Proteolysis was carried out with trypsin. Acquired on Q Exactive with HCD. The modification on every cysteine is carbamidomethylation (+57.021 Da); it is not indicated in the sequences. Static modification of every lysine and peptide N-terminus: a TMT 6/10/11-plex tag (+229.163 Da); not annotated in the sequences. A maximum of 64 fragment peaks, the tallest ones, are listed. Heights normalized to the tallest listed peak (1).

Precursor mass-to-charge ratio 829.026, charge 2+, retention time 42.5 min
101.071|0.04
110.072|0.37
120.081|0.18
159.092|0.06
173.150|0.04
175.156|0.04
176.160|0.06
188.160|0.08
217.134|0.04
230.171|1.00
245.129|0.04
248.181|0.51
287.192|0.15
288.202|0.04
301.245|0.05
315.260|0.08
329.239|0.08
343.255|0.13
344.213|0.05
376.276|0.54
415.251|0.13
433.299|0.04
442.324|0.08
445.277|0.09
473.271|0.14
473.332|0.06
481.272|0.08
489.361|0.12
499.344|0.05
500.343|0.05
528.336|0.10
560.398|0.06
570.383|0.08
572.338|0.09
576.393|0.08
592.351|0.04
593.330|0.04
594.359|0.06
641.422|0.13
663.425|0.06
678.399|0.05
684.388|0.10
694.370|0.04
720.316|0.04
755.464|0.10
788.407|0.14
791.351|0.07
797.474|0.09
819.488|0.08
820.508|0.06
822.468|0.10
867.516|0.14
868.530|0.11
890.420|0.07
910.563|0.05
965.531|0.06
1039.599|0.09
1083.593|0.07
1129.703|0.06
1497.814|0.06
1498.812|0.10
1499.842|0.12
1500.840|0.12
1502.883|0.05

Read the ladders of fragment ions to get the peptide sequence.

A neutral mass of 1656.037 Da follows from the precursor at m/z 829.026 with charge 2+.

y series (read from the C-terminus; start 19.018, water plus a proton):
y1 376.276: +357.258 = K(+229.16)
y2 489.361: +113.085 = L/I
y3 560.398: +71.037 = A
Step from the final y ion to the whole peptide (MH+): 1096.65 = residues left unassigned

b ladder as read from the N-terminus, with a proton (1.007) as the base:
b1 287.192: +286.185 = G with the terminal +229.16
b2 415.251: +128.059 = Q
b3 528.336: +113.085 = L/I
b4 641.422: +113.086 = L/I
b5 755.464: +114.042 = N

The complement of y 560.398 lies 342.19 from b 755.464: tentatively R + W, order unknown

The steps fix GQLLN[342.19 Da]ALK, where a mass stands for residues that they leave open. Mass does not tell L from I, so L stands for either.

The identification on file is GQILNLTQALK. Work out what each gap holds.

LTQ accounts for the 342.19 gap (calc. 342.190).
Peptide mass: 1656.034 Da (calculated).

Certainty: very strong
Peaks accounted for:
intact tag	230.171
y1	376.276
b1	287.192
b2	415.251
b4	641.422
y2	489.361
b3	528.336
b5	755.464
p-17(2+)	820.508
y3	560.398
a3	500.343
imm. Q	101.071
Likely co-fragmented peptide: GWVTDGFSSLK, 2+, precursor 827.97. Ions: b2 473.271, b3 572.338, y3 576.393, y4 663.425, y6 867.516, y8 1083.593